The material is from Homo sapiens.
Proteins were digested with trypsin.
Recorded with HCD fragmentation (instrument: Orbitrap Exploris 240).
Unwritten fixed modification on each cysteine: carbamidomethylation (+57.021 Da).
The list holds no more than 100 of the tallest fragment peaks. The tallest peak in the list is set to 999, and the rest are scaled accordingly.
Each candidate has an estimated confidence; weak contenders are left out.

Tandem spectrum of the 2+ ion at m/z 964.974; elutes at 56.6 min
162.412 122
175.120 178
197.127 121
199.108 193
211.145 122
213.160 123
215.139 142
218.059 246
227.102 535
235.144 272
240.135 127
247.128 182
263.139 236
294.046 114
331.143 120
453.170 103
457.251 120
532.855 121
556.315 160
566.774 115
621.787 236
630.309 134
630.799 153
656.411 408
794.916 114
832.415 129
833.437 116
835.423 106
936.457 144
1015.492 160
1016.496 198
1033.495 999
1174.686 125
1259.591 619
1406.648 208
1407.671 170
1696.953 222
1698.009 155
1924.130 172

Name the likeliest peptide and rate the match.
VPYPVFESNPEFLYVE (prob. 98%)

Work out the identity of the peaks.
{"197.127": "b2+", "247.128": "y2+", "457.251": "b4+", "556.315": "b5+", "832.415": "b7+", "1015.492": "b9-H2O+", "1016.496": "b9-H2O+ M+1", "1033.495": "b9+", "1259.591": "b11+", "1406.648": "b12+"}

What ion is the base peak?
The signal at m/z 1033.495 corresponds to b9+, namely the first 9 residues (VPYPVFESN), charge 1+.

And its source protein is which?
General transcription factor II-I (GTF2I, P78347), residues 595 to 610.

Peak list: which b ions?
b2, b4, b5, b7, b9, b11 and b12.

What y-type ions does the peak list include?
y2.